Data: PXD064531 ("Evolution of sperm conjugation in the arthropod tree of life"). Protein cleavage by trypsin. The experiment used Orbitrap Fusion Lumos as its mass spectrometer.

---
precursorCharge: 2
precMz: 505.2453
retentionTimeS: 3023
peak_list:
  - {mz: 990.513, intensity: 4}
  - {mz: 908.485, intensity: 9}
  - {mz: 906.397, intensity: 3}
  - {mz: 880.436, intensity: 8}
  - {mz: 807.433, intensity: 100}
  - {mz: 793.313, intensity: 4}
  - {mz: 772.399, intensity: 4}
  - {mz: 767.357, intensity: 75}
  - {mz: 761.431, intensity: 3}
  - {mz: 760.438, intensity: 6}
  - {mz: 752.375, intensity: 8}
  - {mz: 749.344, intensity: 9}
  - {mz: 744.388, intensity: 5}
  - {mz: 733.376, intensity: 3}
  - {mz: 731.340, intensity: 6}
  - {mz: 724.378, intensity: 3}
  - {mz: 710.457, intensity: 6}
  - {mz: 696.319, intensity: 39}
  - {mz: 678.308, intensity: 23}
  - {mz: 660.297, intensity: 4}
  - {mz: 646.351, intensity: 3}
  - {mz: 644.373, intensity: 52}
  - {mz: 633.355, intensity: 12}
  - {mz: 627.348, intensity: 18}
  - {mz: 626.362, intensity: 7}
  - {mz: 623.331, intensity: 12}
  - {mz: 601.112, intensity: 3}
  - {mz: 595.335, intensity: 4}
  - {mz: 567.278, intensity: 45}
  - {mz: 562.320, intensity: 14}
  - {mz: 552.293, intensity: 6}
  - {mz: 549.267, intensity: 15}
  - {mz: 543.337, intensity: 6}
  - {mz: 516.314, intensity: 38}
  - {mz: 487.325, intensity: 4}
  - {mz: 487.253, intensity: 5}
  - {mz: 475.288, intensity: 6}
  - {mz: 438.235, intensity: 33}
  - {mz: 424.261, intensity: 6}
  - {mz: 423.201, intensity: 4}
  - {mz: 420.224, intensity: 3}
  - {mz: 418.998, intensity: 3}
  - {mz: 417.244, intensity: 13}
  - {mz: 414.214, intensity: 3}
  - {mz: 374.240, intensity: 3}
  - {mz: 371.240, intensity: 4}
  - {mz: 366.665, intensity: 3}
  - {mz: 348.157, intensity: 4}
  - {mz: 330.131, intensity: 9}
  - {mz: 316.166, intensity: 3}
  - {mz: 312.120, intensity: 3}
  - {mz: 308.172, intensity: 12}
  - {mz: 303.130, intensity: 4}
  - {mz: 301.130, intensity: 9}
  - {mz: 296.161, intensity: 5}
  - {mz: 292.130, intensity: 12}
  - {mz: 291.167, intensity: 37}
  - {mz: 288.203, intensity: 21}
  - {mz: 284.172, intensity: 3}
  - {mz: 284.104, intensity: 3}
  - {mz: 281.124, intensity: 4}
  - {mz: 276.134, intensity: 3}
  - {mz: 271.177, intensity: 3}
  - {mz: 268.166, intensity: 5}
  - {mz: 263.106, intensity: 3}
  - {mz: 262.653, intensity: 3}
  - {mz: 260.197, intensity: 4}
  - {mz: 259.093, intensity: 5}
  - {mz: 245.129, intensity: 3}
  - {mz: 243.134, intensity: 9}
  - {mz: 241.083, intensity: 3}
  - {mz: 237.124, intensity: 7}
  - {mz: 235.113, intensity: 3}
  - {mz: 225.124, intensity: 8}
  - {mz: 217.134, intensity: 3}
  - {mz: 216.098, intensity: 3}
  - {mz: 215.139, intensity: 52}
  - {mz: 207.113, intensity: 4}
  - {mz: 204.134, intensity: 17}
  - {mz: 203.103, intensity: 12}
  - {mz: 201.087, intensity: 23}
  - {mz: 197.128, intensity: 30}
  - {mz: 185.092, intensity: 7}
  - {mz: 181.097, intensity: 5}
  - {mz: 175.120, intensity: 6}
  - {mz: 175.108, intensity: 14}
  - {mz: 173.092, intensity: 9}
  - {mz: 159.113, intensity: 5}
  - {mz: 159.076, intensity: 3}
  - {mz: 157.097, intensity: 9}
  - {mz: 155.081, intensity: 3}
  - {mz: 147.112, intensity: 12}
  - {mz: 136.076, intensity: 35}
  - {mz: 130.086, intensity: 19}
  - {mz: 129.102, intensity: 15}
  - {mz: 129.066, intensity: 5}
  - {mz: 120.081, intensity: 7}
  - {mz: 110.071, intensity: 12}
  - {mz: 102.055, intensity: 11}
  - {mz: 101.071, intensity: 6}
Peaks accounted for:
m/z 147.11: y_1 +K
m/z 204.13: y_2 +G
m/z 291.17: y_3 +S
m/z 438.24: y_4 +F
m/z 567.28: y_5 +E
m/z 696.32: y_6 +E
m/z 767.36: y_7 +A
m/z 880.44: y_8 +L
m/z 243.13: b_2 +EL
m/z 129.10: y_1-H2O
m/z 130.09: y_1-NH3
m/z 420.22: y_4-H2O
m/z 549.27: y_5-H2O
m/z 678.31: y_6-H2O
m/z 749.34: y_7-H2O
m/z 225.12: b_2-H2O
m/z 296.16: b_3-H2O
m/z 102.06: a_1
m/z 215.14: a_2
m/z 292.13: int. FSG
m/z 312.12: int. AEE-H2O
m/z 330.13: int. AEE
m/z 120.08: imm. F
Possible identities:
1. ELAEEFSGK 99%
Theoretical neutral mass: 1008.4764 Da
Error: -0.3 ppm
Explained intensity: 40%
Bonds covered: 8 of 8
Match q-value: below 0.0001
Likely also present: TTYQVEIR (2+, m/z 505.27): y_1 175.12, b_2 203.10, y_2 288.20, y_3 417.24, y_4 516.31, y_5 644.37, y_6 807.43, y_7 908.49